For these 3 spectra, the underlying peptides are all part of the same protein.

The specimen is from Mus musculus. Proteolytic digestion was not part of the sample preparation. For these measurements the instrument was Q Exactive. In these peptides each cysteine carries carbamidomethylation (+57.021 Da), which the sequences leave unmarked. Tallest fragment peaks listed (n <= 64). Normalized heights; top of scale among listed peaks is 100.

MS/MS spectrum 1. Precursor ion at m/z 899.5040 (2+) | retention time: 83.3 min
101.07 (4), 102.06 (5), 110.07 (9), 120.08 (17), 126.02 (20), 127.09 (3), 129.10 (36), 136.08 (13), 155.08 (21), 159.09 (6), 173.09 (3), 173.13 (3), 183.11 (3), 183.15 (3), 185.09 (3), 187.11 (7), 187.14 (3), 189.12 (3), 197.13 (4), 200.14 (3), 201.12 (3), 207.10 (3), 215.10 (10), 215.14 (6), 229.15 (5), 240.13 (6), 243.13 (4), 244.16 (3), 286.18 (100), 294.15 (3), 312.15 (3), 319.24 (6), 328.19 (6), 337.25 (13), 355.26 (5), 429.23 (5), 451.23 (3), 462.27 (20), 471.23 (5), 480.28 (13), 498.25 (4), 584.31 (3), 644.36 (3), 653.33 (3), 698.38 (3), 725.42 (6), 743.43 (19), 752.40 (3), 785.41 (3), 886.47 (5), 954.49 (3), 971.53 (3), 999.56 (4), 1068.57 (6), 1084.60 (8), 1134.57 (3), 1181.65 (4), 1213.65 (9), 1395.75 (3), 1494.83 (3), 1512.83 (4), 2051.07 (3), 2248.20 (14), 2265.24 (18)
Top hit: DVITSKVPMLELSVPGI [very strong, 99%]
Marked peaks:
101.07 4 ?
102.06 5 Imm-E
110.07 9 ?
120.08 17 ?
126.02 20 ?
127.09 3 ?
129.10 36 ?
136.08 13 ?
155.08 21 ?
159.09 6 ?
173.09 3 ?
173.13 3 ?
183.11 3 ?
183.15 3 ?
185.09 3 ?
187.11 7 a2+
187.14 3 ?
189.12 3 y2+
197.13 4 ?
200.14 3 ?
201.12 3 ?
207.10 3 ?
215.10 10 b2+
215.14 6 ?
229.15 5 ?
240.13 6 ?
243.13 4 ?
244.16 3 ?
286.18 100 y3+
294.15 3 ?
312.15 3 ?
319.24 6 ?
328.19 6 b3+
337.25 13 ?
355.26 5 ?
429.23 5 b4+
451.23 3 ?
462.27 20 ?
471.23 5 internal PMLE
480.28 13 ?
498.25 4 b5-H2O+
584.31 3 internal PMLEL
644.36 3 b6+
653.33 3 ?
698.38 3 b13-H2O++
725.42 6 b7-H2O+
743.43 19 b7+
752.40 3 ?
785.41 3 ?
886.47 5 ?
954.49 3 b9-NH3+
971.53 3 ?
999.56 4 ?
1068.57 6 ?
1084.60 8 b10+
1134.57 3 ?
1181.65 4 ?
1213.65 9 b11+
1395.75 3 b13-H2O+
1494.83 3 b14-H2O+
1512.83 4 b14+
2051.07 3 ?
2248.20 14 ?
2265.24 18 ?

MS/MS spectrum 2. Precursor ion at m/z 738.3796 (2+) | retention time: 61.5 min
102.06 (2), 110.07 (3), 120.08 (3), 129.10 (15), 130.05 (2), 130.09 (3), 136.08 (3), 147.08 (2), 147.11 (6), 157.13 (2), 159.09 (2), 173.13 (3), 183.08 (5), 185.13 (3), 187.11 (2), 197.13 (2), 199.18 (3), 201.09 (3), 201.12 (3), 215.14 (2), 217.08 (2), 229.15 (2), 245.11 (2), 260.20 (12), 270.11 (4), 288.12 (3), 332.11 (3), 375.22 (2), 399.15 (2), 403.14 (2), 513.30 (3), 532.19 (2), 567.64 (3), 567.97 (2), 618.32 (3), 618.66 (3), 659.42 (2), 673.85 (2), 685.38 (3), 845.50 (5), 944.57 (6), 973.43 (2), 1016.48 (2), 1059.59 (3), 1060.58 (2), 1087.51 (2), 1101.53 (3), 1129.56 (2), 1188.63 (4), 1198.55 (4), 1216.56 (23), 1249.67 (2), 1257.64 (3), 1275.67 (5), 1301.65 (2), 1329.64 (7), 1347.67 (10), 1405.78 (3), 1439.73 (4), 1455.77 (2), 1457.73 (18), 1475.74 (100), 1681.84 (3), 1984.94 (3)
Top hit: (+42.01)-SASEDVWRKDLK [very strong, 99%]
Marked peaks:
102.06 2 a1+
110.07 3 ?
120.08 3 ?
129.10 15 y1-H2O+
130.05 2 b1+
130.09 3 y1-NH3+
136.08 3 ?
147.08 2 ?
147.11 6 y1+
157.13 2 ?
159.09 2 Imm-W
173.13 3 ?
183.08 5 b2-H2O+
185.13 3 ?
187.11 2 ?
197.13 2 ?
199.18 3 ?
201.09 3 b2+
201.12 3 ?
215.14 2 ?
217.08 2 ?
229.15 2 ?
245.11 2 ?
260.20 12 y2+
270.11 4 b3-H2O+
288.12 3 b3+
332.11 3 internal SED
375.22 2 y3+
399.15 2 b4-H2O+
403.14 2 internal ASED
513.30 3 ?
532.19 2 b5+
567.64 3 ?
567.97 2 ?
618.32 3 ?
618.66 3 ?
659.42 2 y5+
673.85 2 y11++
685.38 3 ?
845.50 5 y6+
944.57 6 y7+
973.43 2 b8+
1016.48 2 ?
1059.59 3 y8+
1060.58 2 ?
1087.51 2 ?
1101.53 3 b9+
1129.56 2 ?
1188.63 4 y9+
1198.55 4 b10-H2O+
1216.56 23 b10+
1249.67 2 ?
1257.64 3 ?
1275.67 5 y10+
1301.65 2 a11+
1329.64 7 b11+
1347.67 10 ?
1405.78 3 ?
1439.73 4 ?
1455.77 2 ?
1457.73 18 ?
1475.74 100 prec+
1681.84 3 ?
1984.94 3 ?

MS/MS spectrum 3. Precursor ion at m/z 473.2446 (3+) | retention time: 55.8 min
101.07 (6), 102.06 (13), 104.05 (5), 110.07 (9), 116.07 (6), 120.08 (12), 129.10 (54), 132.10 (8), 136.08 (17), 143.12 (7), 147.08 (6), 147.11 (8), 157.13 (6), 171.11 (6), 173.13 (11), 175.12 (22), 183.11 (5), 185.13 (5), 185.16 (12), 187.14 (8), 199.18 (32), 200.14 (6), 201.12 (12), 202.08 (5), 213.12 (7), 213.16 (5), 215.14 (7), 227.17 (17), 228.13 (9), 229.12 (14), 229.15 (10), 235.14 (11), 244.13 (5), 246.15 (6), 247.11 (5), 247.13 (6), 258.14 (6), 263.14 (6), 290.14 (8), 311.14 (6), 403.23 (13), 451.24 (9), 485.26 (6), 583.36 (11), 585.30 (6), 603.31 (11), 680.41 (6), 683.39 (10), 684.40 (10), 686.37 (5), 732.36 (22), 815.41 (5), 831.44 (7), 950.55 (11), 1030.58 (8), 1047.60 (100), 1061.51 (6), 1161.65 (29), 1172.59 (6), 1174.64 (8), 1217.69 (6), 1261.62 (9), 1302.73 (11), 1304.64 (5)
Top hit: LDKTLDEEALDR [very strong, 99%]
Marked peaks:
101.07 6 ?
102.06 13 Imm-E
104.05 5 ?
110.07 9 ?
116.07 6 ?
120.08 12 ?
129.10 54 ?
132.10 8 ?
136.08 17 ?
143.12 7 ?
147.08 6 ?
147.11 8 ?
157.13 6 ?
171.11 6 ?
173.13 11 ?
175.12 22 y1+
183.11 5 ?
185.13 5 ?
185.16 12 ?
187.14 8 ?
199.18 32 ?
200.14 6 ?
201.12 12 a2+
202.08 5 ?
213.12 7 ?
213.16 5 ?
215.14 7 ?
227.17 17 ?
228.13 9 ?
229.12 14 b2+
229.15 10 ?
235.14 11 ?
244.13 5 ?
246.15 6 ?
247.11 5 ?
247.13 6 ?
258.14 6 ?
263.14 6 ?
290.14 8 y2+
311.14 6 ?
403.23 13 y3+
451.24 9 ?
485.26 6 ?
583.36 11 ?
585.30 6 y5-H2O+
603.31 11 y5+
680.41 6 ?
683.39 10 ?
684.40 10 ?
686.37 5 b6+
732.36 22 ?
815.41 5 b7+
831.44 7 ?
950.55 11 ?
1030.58 8 ?
1047.60 100 ?
1061.51 6 y9+
1161.65 29 ?
1172.59 6 ?
1174.64 8 ?
1217.69 6 ?
1261.62 9 ?
1302.73 11 ?
1304.64 5 y11+
Apparently also in the isolation window: SGLNPGGRPITPPR, 3+, precursor 473.60. Ions: b3+ 258.14, y5+ 583.36, y6+ 680.41, y9+ 950.55, y10+ 1047.60, y11+ 1161.65

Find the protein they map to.
Sulfotransferase 1B1 (Sult1b1, Q9QWG7).

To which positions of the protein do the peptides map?
SASEDVWRKDLK (2-13), DVITSKVPMLELSVPGI (73-89), LDKTLDEEALDR (212-223).

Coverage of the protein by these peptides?
Together they cover 41 out of 299 residues (14%).